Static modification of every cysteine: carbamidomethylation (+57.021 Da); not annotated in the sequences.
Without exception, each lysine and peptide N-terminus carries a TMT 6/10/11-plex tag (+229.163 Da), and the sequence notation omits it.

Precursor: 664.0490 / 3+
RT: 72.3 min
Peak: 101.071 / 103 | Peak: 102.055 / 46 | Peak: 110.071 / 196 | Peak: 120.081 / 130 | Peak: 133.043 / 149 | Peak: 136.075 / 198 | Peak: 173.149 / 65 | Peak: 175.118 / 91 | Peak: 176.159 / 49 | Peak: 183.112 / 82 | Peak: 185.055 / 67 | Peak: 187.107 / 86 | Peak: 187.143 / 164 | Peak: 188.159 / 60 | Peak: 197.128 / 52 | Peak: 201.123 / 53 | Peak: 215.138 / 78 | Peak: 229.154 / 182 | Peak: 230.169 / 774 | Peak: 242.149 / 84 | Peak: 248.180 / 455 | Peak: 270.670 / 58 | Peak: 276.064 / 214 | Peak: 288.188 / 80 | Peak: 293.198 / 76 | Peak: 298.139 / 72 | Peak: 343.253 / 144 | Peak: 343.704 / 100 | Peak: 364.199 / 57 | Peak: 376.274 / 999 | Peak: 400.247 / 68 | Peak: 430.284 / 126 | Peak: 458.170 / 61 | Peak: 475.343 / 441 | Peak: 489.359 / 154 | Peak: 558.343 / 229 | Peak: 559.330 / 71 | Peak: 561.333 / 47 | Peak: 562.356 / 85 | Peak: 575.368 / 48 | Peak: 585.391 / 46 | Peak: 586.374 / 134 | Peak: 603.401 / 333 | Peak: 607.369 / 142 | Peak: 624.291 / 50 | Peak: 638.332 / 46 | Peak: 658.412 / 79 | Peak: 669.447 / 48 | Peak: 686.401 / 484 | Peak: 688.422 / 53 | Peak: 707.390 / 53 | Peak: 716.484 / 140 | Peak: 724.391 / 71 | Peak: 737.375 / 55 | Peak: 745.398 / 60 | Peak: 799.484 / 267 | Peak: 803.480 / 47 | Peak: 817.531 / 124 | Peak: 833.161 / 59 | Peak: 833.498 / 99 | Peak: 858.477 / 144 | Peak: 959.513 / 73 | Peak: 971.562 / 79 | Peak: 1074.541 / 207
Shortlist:
  LSQQLCDVTLQVK (prob. 99%)
Elemental formula: C81[13C]8H154N20[15N]2O26S; Precursor mass error: -4.2 ppm; Source protein: Kelch-like ECH-associated protein 1 (Keap1, Q9Z2X8); Residues: 72-84; Taxon: Mus musculus; Neutral mass: 1989.125 Da; Order taken from the database: none
Fragment ions: 376.274 -> y1 | 475.343 -> y2 | 603.401 -> y3 | 716.484 -> y4 | 817.531 -> y5 | 343.253 -> b1 | 430.284 -> b2 | 558.343 -> b3 | 686.401 -> b4 | 799.484 -> b5 | 959.513 -> b6 | 1074.541 -> b7 | 585.391 -> y3-H2O | 586.374 -> y3-NH3 | 183.112 -> internal VT-H2O | 187.143 -> internal TL-CO | 197.128 -> internal TL-H2O | 201.123 -> internal VT | 215.138 -> internal TL | 242.149 -> internal QL | 276.064 -> internal CD | 101.071 -> Imm-Q | 133.043 -> Imm-C(cam) | 230.169 -> intact tag

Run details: The biological source of the sample is Mus musculus. Recorded for this sample: material: CD4+ T cell blasts; extract: streptavidin affinity purification; mixed: p110δ-AviTag vs control pull-down, unstimulated vs TCR-stimulated. The proteins had been digested by trypsin. Instrument: Q Exactive Plus; fragmentation: HCD.